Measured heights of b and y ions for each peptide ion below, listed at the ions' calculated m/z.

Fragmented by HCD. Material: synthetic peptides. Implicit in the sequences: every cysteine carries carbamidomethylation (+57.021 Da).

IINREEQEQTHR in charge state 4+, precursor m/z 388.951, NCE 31
[156.593,97] [y2(2+)]
[175.119,756] [y1]
[271.146,130] [y4(2+)]
[312.178,431] [y2]
[413.226,999] [y3]
[442.876,182] [y10(3+)]
[480.571,528] [y11(3+)]
[541.284,697] [y4]
[606.789,144] [y9(2+)]
[663.811,759] [y10(2+)]
[670.327,478] [y5]

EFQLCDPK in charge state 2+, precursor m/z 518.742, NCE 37
[147.113,161] [y1]
[244.166,999] [y2]
[260.115,10] [y4(2+)]
[277.118,11] [b2]
[359.193,44] [y3]
[405.177,18] [b3]
[519.223,136] [y4]
[632.307,161] [y5]
[760.366,56] [y6]

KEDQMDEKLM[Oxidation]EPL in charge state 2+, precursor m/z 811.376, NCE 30
[132.102,76] [y1]
[229.155,999] [y2]
[258.145,51] [b2]
[358.197,46] [y3]
[373.172,108] [b3]
[501.230,42] [b4]
[632.271,39] [b5]
[632.781,43] [b10(2+)]
[697.302,207] [b11(2+)]
[745.829,89] [b12(2+)]
[747.298,128] [b6]
[875.454,40] [y7]
[876.340,90] [b7]
[1004.435,86] [b8]
[1117.519,85] [b9]
[1264.555,55] [b10]
[1393.597,65] [b11]

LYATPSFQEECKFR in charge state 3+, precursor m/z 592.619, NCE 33
[175.119,67] [y1]
[277.155,268] [b2]
[305.660,9] [y4(2+)]
[322.187,62] [y2]
[348.192,63] [b3]
[370.181,3] [y5(2+)]
[434.703,4] [y6(2+)]
[449.239,15] [b4]
[450.282,28] [y3]
[498.732,20] [y7(2+)]
[572.266,124] [y8(2+)]
[610.313,84] [y4]
[615.782,153] [y9(2+)]
[664.309,999] [y10(2+)]
[714.832,149] [y11(2+)]
[739.356,97] [y5]
[750.351,75] [y12(2+)]
[831.883,23] [y13(2+)]
[868.398,148] [y6]
[996.457,124] [y7]
[1143.525,86] [y8]
[1230.557,96] [y9]
[1327.610,105] [y10]
[1428.658,3] [y11]

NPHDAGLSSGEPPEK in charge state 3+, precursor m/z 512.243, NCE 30
[147.113,63] [y1]
[212.103,15] [b2]
[235.634,51] [y4(2+)]
[276.155,9] [y2]
[296.627,25] [b6(2+)]
[349.162,13] [b3]
[353.169,27] [b7(2+)]
[372.182,54] [y7(2+)]
[373.208,115] [y3]
[396.685,16] [b8(2+)]
[415.698,12] [y8(2+)]
[464.189,37] [b4]
[470.261,999] [y4]
[533.233,183] [b11(2+)]
[535.226,31] [b5]
[592.247,337] [b6]
[599.304,102] [y5]
[656.325,412] [y6]
[662.312,11] [y13(2+)]
[705.331,247] [b7]
[743.357,358] [y7]
[792.363,48] [b8]
[830.389,258] [y8]
[936.417,11] [b10]

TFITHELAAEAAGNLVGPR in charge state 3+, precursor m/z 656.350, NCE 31
[175.119,62] [y1]
[249.123,140] [b2]
[272.172,88] [y2]
[328.198,20] [y6(2+)]
[329.193,539] [y3]
[362.207,24] [b3]
[365.182,23] [b6(2+)]
[392.227,13] [y8(2+)]
[421.724,23] [b7(2+)]
[428.262,509] [y4]
[457.243,72] [b8(2+)]
[463.255,15] [b4]
[492.761,110] [b9(2+)]
[541.346,131] [y5]
[557.282,254] [b10(2+)]
[592.801,125] [b11(2+)]
[628.320,118] [b12(2+)]
[655.389,193] [y6]
[656.830,215] [b13(2+)]
[712.410,999] [y7]
[713.852,21] [b14(2+)]
[729.357,137] [b6]
[770.394,128] [b15(2+)]
[783.447,564] [y8]
[842.441,179] [b7]
[854.484,336] [y9]
[913.478,270] [b8]
[983.527,86] [y10]
[984.515,283] [b9]
[1054.564,40] [y11]
[1113.557,220] [b10]
[1184.595,70] [b11]

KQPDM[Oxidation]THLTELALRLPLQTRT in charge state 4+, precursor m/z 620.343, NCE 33
[120.066,201] [y1]
[257.161,121] [b2]
[276.167,17] [y2]
[358.208,19] [y6(2+)]
[377.214,17] [y3]
[427.695,93] [b7(2+)]
[469.241,18] [b4]
[484.237,33] [b8(2+)]
[492.801,16] [y8(2+)]
[505.273,20] [y4]
[534.761,13] [b9(2+)]
[549.343,23] [y9(2+)]
[584.862,80] [y10(2+)]
[588.016,61] [y15(3+)]
[618.357,14] [y5]
[621.005,33] [b16(3+)]
[641.404,168] [y11(2+)]
[670.710,91] [y17(3+)]
[705.925,165] [y12(2+)]
[709.053,101] [y18(3+)]
[715.410,78] [y6]
[741.404,999] [y19(3+)]
[756.449,471] [y13(2+)]
[784.090,18] [y20(3+)]
[812.991,262] [y14(2+)]
[828.494,35] [y7]
[854.383,21] [b7]
[881.520,100] [y15(2+)]
[932.044,66] [y16(2+)]
[1005.562,17] [y17(2+)]
[1063.075,15] [y18(2+)]

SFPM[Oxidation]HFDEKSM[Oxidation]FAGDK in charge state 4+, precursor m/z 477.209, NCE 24
[147.113,27] [y1]
[235.108,97] [b2]
[319.161,6] [y3]
[386.171,6] [y7(2+)]
[450.218,22] [y8(2+)]
[476.547,15] [y12(3+)]
[514.740,81] [y9(2+)]
[525.559,23] [y13(3+)]
[557.910,999] [y14(3+)]
[572.253,4] [y10(2+)]
[606.932,11] [y15(3+)]
[645.787,26] [y11(2+)]
[714.317,85] [y12(2+)]
[763.323,24] [b6]
[771.334,25] [y7]
[787.834,17] [y13(2+)]

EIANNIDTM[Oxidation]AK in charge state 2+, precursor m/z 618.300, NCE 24
[147.113,79] [y1]
[218.150,119] [y2]
[243.134,420] [b2]
[314.171,101] [b3]
[365.185,142] [y3]
[404.697,28] [y7(2+)]
[428.214,46] [b4]
[461.719,126] [y8(2+)]
[466.233,204] [y4]
[497.237,332] [y9(2+)]
[542.257,74] [b5]
[553.779,66] [y10(2+)]
[581.260,999] [y5]
[655.341,49] [b6]
[694.344,445] [y6]
[770.368,18] [b7]
[808.387,428] [y7]
[871.416,4] [b8]
[922.430,399] [y8]
[993.467,876] [y9]
[1018.451,7] [b9]
[1089.488,9] [b10]
[1106.551,3] [y10]